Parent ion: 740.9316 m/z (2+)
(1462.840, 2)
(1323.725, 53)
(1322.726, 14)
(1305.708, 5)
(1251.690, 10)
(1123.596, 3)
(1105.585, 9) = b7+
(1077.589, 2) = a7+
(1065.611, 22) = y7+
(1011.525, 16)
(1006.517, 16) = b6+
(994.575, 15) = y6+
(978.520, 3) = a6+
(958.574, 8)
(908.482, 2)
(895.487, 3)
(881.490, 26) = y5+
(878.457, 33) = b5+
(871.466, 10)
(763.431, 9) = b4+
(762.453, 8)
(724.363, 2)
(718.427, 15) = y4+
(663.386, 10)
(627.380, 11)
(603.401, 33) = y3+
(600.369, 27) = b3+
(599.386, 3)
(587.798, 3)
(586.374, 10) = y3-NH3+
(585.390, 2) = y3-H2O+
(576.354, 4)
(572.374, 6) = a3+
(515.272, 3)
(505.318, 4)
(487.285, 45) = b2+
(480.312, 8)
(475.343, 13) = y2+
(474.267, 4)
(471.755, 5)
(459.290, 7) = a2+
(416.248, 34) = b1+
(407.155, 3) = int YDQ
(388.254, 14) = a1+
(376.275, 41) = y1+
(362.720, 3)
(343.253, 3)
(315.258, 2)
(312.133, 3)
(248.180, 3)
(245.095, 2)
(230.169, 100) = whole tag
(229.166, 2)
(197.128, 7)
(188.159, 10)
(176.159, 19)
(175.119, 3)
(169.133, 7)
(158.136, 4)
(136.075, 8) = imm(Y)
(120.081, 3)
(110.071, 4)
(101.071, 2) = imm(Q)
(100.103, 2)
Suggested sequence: (+229.16)-WAIYDQVK(+229.16)
Confidence: 99%
Chemical formula: C65[13C]8H111N13[15N]2O17 | Calculated monoisotopic mass: 1479.8491 Da | Intensity explained: 65% | Backbone bonds with an ion: 7 of 7 | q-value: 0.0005 | Protein match: Uncharacterized protein (NEMVEDRAFT_v1g246312, A7SN52) | Location: 55-62 | Taxon: Nematostella vectensis | Neutral mass: 1479.849 Da

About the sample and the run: Biological source: Nematostella vectensis. Experimental condition: material: decellularized mesoglea (extracellular matrix). Proteolysis was carried out with trypsin. Measurements were performed with Q Exactive as the instrument.